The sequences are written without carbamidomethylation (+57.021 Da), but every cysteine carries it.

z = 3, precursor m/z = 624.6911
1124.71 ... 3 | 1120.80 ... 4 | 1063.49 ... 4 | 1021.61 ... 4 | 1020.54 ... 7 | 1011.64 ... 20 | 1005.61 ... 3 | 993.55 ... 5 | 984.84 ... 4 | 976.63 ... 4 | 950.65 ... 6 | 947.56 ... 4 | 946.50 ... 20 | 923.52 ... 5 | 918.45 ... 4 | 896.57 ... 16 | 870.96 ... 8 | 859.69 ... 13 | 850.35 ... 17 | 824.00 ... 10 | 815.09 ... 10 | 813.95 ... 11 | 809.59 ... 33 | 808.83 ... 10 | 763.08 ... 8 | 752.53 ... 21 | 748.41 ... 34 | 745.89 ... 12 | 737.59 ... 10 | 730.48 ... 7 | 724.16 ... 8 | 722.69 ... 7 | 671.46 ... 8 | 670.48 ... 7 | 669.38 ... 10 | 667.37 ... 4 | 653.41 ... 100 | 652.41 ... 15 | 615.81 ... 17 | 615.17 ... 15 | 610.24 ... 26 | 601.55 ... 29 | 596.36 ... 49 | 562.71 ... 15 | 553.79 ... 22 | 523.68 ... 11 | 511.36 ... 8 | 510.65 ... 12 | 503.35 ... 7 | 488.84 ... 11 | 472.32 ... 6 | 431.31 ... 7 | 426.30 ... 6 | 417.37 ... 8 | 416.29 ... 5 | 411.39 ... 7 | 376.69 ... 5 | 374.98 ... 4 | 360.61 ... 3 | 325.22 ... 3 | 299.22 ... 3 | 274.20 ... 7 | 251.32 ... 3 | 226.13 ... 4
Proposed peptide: MNK[Label:13C(6)15N(2)]PIGVIDSGVGGLTVAK[Label:13C(6)15N(2)]
Confidence: 0.99
Alternative assignments: nothing close
Precursor error: -0.3 ppm
Explained intensity: 60%
Bond coverage: 14 of 18
Taxon: Staphylococcus aureus
Measured neutral mass: 1871.051 Da
Peak assignments:
mz,ion
226.13,y2
426.30,y4
431.31,b8^2
488.84,b9^2
562.71,y12^2
596.36,y6
601.55,b12-H2O^2
610.24,b12^2
653.41,y7
667.37,b14^2
724.16,b15^2
730.48,b7-H2O
745.89,y16^2
748.41,b7
752.53,y8
809.59,y9
813.95,y17^2
824.00,b17^2
859.69,b18^2
870.96,y18^2
896.57,y10
976.63,b9
993.55,y11-H2O
1011.64,y11
1063.49,b10
1124.71,y12

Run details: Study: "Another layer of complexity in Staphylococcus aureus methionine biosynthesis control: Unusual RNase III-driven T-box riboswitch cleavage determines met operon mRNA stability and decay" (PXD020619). The biological source of the sample is Staphylococcus aureus subsp. aureus str. Newman. Sample details: strain: Newman; material: cells; medium: chemically defined medium without methionine; treatment: methionine addition after methionine deprivation; dose: 10 mM methionine. Protease used: trypsin. MS2 resolution: low (0.5 m/z tolerance).